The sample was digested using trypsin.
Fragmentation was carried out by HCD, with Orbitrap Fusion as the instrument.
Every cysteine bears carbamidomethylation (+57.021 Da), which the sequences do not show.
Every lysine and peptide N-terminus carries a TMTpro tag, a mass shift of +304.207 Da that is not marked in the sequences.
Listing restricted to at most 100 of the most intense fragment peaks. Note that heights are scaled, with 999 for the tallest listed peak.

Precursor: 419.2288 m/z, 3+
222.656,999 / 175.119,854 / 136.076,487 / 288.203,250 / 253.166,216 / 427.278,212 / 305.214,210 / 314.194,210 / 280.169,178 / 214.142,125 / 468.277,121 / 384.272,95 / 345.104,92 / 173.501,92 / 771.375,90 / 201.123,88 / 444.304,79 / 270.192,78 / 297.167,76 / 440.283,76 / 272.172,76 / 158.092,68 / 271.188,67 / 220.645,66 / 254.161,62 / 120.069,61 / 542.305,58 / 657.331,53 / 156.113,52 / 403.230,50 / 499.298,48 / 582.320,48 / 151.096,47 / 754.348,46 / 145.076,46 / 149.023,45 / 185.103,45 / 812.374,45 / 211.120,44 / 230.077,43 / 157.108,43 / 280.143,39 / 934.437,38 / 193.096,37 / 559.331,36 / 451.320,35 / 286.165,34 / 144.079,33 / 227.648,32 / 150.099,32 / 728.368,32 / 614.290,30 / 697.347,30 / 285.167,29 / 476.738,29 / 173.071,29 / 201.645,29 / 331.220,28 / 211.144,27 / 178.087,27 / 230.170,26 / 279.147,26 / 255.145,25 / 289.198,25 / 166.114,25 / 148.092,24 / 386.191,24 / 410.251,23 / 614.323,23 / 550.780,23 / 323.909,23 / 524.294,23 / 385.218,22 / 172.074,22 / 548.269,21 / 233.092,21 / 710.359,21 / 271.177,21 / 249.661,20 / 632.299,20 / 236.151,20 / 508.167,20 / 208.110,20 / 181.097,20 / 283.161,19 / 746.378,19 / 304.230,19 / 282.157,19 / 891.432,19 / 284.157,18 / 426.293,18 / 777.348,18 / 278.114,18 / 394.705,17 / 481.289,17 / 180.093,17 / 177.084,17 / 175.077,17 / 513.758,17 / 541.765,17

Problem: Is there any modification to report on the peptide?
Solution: None.

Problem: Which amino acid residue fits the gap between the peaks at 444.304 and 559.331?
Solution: The spacing of 115.027 matches aspartate (D), whose residue mass is 115.027.

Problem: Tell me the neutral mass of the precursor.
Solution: The m/z less the proton mass (1.00728), all multiplied by 3, is 1254.665 Da.

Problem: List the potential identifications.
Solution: YNDDIRR (99%)

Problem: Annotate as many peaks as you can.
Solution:
- imm. Y, 136.076
- y1-H2O+, 157.108
- y1-NH3+, 158.092
- y2++, 166.114
- y1+, 175.119
- y3-NH3++, 214.142
- y3++, 222.656
- internal-ND, 230.077
- internal-IR, 270.192
- y4++, 280.169
- intact tag, 305.214
- y2-NH3+, 314.194
- y2+, 331.220
- internal-NDD, 345.104
- internal-DIR, 385.218
- y6-NH3++, 386.191
- y6++, 394.705
- y3-H2O+, 426.293
- y3-NH3+, 427.278
- a1+, 440.283
- y3+, 444.304
- b1+, 468.277
- y4-NH3+, 542.305
- y4+, 559.331
- b2+, 582.320
- y5-NH3+, 657.331
- b3+, 697.347
- y6-NH3+, 771.375
- b4+, 812.374

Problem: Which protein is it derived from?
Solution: Mitochondrial fission 1 protein (Fis1, P84817), residues 47 to 53.

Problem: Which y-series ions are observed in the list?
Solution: y1, y2, y3, y4 and y6.

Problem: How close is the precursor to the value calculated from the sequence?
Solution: Taking 419.2287 as the calculated m/z, the error equals +0.3 ppm.